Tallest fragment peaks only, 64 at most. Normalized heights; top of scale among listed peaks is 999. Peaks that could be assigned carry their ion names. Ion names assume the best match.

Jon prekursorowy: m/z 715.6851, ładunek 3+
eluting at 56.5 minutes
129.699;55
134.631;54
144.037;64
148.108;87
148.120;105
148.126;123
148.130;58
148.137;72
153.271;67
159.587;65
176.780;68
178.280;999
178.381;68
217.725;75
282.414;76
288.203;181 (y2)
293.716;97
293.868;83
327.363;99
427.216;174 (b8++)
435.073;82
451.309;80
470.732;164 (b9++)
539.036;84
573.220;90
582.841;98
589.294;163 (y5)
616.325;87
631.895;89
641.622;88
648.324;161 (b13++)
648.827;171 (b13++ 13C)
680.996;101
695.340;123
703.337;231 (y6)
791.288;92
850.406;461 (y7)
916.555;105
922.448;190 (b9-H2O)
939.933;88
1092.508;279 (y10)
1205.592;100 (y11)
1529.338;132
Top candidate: VTHGTPM(ox)LSLGNAFNADDLR
Match probability: 0.90
Other possibilities: nothing close
Modifications: oxidation on M7
Calculated mass: 2144.0321 Da
Error: +0.7 ppm
Bonds covered: 7 of 19
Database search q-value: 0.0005
Protein's organism: Bacillus subtilis
Order taken from the database: V1-L8, G11-A13, A16-D18, L19-R20

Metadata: This sample is of Bacillus subtilis subsp. subtilis str. 168 origin. In-cell crosslinking mass spectrometry with the cleavable crosslinker DSSO was used to map protein-protein interactions in Bacillus subtilis. For this dataset the soluble proteome of crosslinked cells was separated by protein size exclusion chromatography into pools, each digested, with crosslinked peptides enriched and fractionated by cation exchange and peptide size exclusion chromatography before LC-MS; results were used to validate AlphaFold-Multimer models. Cells crosslinked in suspension with DSSO, lysed; soluble proteome fractionated by protein SEC into pools; tryptic digestion; crosslinked peptides enriched by SCX and separated by peptide SEC; Orbitrap Fusion Lumos or Q Exactive HF LC-MS/MS. Conditions of this sample: strain: 168; material: cells, soluble proteome; treatment: in-cell crosslinking with DSSO; extract: crosslinked peptides enriched by cation exchange and size exclusion chromatography. Cleavage enzyme: trypsin. MS used: Orbitrap Fusion Lumos.